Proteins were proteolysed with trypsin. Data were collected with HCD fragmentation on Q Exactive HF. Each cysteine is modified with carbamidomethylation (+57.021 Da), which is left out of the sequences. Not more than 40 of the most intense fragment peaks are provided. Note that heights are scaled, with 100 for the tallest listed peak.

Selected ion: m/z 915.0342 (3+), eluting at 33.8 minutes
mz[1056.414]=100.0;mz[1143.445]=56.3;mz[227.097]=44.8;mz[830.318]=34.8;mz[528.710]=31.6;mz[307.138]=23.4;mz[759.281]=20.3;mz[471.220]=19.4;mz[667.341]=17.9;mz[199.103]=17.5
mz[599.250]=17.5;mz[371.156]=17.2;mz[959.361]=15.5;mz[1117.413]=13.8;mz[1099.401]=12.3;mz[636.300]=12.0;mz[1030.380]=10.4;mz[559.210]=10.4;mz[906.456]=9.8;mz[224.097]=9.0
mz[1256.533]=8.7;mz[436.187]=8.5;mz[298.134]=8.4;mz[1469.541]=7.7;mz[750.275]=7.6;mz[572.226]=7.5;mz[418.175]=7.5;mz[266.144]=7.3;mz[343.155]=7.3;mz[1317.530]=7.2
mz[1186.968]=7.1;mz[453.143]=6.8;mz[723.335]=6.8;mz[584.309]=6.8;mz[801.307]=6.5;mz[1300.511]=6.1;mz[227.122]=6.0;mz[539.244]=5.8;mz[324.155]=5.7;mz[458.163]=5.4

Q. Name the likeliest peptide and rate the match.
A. GSPEPPASGEM[+15.9949]DDNSLSPEACYECK 0.99

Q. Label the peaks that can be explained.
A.
m/z 436.19: y3
m/z 599.25: y4
m/z 759.28: y5
m/z 830.32: y6
m/z 959.36: y7
m/z 528.71: y8++
m/z 1143.45: y9
m/z 572.23: y9++
m/z 1256.53: y10
m/z 1186.97: y21++
m/z 371.16: b4
m/z 636.30: b7
m/z 723.34: b8
m/z 418.18: y3-H2O
m/z 1469.54: b15-H2O
m/z 324.16: PEP internal
m/z 453.14: CYE internal
m/z 539.24: PPASGE internal
m/z 750.28: PEACYE internal

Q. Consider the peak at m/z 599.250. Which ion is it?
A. m/z 599.250 is y4: the last 4 residues (YECK), charge 1+.

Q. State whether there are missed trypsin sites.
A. No, none.